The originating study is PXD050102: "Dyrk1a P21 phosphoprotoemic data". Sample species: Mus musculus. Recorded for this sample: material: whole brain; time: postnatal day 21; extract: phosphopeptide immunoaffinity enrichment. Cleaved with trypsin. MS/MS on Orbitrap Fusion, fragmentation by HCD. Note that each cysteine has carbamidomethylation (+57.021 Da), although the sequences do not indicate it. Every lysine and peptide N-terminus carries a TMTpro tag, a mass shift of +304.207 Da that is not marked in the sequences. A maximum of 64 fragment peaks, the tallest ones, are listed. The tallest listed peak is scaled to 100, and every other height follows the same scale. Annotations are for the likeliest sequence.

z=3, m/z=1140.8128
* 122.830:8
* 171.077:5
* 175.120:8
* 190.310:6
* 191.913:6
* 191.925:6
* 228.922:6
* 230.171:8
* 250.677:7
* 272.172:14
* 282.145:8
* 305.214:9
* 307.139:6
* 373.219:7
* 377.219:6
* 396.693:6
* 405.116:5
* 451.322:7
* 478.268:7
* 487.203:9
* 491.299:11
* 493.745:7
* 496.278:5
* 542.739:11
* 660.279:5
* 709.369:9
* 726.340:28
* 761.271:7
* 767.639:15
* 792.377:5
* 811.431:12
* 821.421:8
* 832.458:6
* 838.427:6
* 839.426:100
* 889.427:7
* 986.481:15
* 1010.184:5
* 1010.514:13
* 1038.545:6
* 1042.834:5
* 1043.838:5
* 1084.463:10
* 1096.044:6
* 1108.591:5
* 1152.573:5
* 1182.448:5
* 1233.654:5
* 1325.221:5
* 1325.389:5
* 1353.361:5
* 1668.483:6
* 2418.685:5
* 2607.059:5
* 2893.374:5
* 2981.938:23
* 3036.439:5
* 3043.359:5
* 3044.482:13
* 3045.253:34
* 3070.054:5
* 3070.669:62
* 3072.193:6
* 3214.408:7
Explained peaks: 175.120 y1, 272.172 y2, 282.145 PPS internal, 305.214 whole tag, 373.219 y3, 496.278 PPSLT internal, 542.739 y10-H3PO4²⁺, 726.340 b4, 811.431 a5, 821.421 b5-H2O, 839.426 b5, 1084.463 y10-H3PO4, 1182.448 y10, 1233.654 b9
Peptide: SSCSLPPSLTTS(+79.97)TLASPS(+79.97)PPS(+79.97)S(+79.97)GHSTPR [less likely, 30%] / SSCSLPPSLTTST(+79.97)LASPS(+79.97)PPS(+79.97)S(+79.97)GHSTPR [less likely, 20%] / SSCSLPPSLTTS(+79.97)TLAS(+79.97)PSPPS(+79.97)S(+79.97)GHSTPR [less likely, 5%] / SSCSLPPSLTT(+79.97)S(+79.97)TLASPSPPS(+79.97)S(+79.97)GHSTPR [less likely, 5%]
Measured neutral mass: 3419.417 Da